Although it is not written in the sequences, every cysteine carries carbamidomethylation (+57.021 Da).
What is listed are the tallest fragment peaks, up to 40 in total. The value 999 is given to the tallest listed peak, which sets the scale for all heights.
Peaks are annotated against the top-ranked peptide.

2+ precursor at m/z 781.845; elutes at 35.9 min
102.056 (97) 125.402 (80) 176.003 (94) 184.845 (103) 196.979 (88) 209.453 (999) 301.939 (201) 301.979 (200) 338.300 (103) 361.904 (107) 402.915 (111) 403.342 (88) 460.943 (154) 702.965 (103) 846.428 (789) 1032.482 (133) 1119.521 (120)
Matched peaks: 846.428 y8, 1032.482 y10, 1119.521 y11, 102.056 a1
Call: EGEQSGEPSLGESEK
Reliability: 60%
Measured neutral mass: 1561.675 Da

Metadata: The material is from Arabidopsis thaliana. Peptides were generated by digestion with trypsin. The spectra come from Q Exactive HF, and fragmentation was by HCD.